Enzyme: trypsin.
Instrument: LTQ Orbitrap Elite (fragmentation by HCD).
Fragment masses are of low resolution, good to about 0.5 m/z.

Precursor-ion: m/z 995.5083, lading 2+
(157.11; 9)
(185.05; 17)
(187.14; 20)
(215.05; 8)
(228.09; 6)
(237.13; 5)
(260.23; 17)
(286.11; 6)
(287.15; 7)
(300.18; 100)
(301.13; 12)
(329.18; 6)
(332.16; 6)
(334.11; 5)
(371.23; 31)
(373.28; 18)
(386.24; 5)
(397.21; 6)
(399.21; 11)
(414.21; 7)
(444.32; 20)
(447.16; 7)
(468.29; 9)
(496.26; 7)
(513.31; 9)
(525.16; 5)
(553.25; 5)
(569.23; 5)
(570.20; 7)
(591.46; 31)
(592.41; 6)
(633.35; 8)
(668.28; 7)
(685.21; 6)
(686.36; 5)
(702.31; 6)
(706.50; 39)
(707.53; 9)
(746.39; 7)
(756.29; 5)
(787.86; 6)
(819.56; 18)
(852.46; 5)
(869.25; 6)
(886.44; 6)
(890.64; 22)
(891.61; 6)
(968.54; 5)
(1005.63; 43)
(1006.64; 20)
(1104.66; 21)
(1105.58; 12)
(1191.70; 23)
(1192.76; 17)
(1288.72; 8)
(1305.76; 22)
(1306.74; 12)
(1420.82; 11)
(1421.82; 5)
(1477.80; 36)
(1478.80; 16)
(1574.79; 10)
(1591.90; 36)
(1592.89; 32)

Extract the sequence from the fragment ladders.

Given a precursor m/z of 995.5083 and a charge of 2+, the neutral mass equals 1989.002 Da.

The y series goes from the C-terminus, and its starting value is water plus a proton (19.018):
y2 260.23: +241.21 = possibly K/Q + L/I (order not shown)
y3 373.28: +113.05 = L/I
y4 444.32: +71.04 = A
y5 591.46: +147.14 = F
y6 706.50: +115.04 = D
y7 819.56: +113.06 = L/I
y8 890.64: +71.08 = A
y9 1005.63: +114.99 = D
y10 1104.66: +99.03 = V
y11 1191.70: +87.04 = S
y12 1305.76: +114.06 = N
y13 1420.82: +115.06 = D
y14 1477.80: +56.98 = G
y15 1591.90: +114.10 = N
The gap from the last y ion to the whole peptide (MH+) is 398.11, which corresponds to a gap (residues unknown)

Reading the b ions from the N-terminus, with a proton (1.007) as the start:
b2 185.05: +184.04 = possibly A + L/I, or P + S (order not shown)
b3 300.18: +115.13 = D
b4 399.21: +99.03 = V
b5 513.31: +114.10 = N
b6 570.20: +56.89 = G
b7 685.21: +115.01 = D
b9 886.44: +201.23 = possibly N + S (order not shown)

So far the sequence reads [184.04 Da]DVNGDNSVDALDFAL[241.21 Da], with masses in place of the unread parts. L = Leu or Ile.

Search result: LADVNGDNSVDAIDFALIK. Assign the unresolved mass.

The gap of 184.04 is LA, calculated 184.121.
The gap of 241.21 is IK, calculated 241.179.
Whole peptide: calculated 1989.005 Da, measured 1989.002.

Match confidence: 0.99
Peak labels:
260.23: y2
373.28: y3
444.32: y4
591.46: y5
706.50: y6
819.56: y7
890.64: y8
1005.63: y9
1104.66: y10
1191.70: y11
1305.76: y12
1420.82: y13
1477.80: y14
1591.90: y15
185.05: b2
300.18: b3
399.21: b4
513.31: b5
570.20: b6
685.21: b7
886.44: b9
1288.72: y12-NH3
1574.79: y15-NH3
496.26: b5-NH3
553.25: b6-NH3
668.28: b7-NH3
869.25: b9-NH3
968.54: b10-NH3
157.11: a2
371.23: a4
592.41: y5 iso1
707.53: y6 iso1
891.61: y8 iso1
1006.64: y9 iso1
1105.58: y10 iso1
1192.76: y11 iso1
1306.74: y12 iso1
1421.82: y13 iso1
1478.80: y14 iso1
1592.89: y15 iso1